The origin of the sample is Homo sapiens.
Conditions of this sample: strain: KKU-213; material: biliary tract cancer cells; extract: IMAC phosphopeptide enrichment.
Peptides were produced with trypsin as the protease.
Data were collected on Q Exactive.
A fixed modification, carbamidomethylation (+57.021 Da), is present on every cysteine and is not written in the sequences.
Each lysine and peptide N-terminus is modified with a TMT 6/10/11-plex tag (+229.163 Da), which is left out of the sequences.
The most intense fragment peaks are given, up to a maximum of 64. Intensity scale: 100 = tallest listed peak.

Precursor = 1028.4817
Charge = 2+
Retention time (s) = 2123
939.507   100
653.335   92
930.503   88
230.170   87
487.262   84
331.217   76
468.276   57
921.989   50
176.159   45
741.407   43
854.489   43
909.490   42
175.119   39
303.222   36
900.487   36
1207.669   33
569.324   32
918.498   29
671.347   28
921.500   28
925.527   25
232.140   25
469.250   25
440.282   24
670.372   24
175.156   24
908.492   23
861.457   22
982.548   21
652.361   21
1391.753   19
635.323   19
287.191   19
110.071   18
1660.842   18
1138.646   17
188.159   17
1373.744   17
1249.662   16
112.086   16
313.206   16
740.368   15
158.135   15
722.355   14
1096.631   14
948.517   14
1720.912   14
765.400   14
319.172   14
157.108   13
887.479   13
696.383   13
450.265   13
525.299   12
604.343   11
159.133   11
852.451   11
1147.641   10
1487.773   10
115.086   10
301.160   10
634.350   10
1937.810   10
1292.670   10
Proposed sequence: THTTALAGRS[Phospho]PS[Phospho]PASGR [80%]; THTTALAGRS[Phospho]PSPAS[Phospho]GR [15%]; THTTALAGRSPS[Phospho]PAS[Phospho]GR [5%]
Taxon: Homo sapiens
Observed mass: 2054.949 Da
Assigned peaks (first sequence):
H immonium 110.071
R-NH3 immonium 112.086
y1-H2O 157.108
y1 175.119
cleaved tag 230.170
y2 232.140
y3-H2O 301.160
a1 303.222
y3 319.172
b1 331.217
a2 440.282
b2-H2O 450.265
b2 468.276
y5-H2O 469.250
y5 487.262
b3 569.324
b10-H3PO4++ 604.343
b4-H2O 652.361
b4 670.372
b5 741.407
b6 854.489
b7 925.527
b8 982.548
b9 1138.646
b10-H3PO4 1207.669